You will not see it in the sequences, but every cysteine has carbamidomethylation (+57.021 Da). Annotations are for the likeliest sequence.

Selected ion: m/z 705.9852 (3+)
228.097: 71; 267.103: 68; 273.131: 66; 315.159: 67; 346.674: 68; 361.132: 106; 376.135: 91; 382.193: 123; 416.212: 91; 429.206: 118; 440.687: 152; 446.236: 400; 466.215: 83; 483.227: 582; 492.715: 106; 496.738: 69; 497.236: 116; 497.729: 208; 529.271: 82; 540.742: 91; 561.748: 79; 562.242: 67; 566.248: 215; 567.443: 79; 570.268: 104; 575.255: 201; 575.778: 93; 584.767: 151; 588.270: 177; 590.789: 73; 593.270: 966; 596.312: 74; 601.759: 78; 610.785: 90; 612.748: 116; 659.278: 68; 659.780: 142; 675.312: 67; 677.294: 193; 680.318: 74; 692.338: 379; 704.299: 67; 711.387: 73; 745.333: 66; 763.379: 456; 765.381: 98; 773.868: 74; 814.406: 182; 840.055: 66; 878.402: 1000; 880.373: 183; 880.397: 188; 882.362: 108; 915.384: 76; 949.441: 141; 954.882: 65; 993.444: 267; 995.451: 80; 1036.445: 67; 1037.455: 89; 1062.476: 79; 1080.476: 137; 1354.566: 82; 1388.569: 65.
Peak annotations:
mz,ion
878.402,y8
593.270,y5
763.379,y7
446.236,y4
692.338,y6
993.444,b8
575.255,b10-H2O^2
677.294,b12^2
880.373,b7
814.406,y8-CH4SO
440.687,b7^2
949.441,y9
1080.476,b9
382.193,y7^2
429.206,y4-NH3
497.236,b8^2
540.742,b9^2
466.215,y9-H2O^2
529.271,y5-CH4SO
1062.476,b9-H2O
346.674,y6^2
675.312,y6-NH3
Top candidate: FFEHFGDLSSADAVM[+15.9949]NNAK
Conf.: 99%
Theoretical neutral mass: 2114.9368 Da
Share of listed intensity explained: 55%
Bond coverage: 9 of 18
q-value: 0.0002
Order taken from the database: F1-D7, N16-K19

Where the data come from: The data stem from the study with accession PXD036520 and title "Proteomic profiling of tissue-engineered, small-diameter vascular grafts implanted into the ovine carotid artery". The sample was sourced from Ovis aries. For digestion, trypsin was used. Spectra from timsTOF Pro.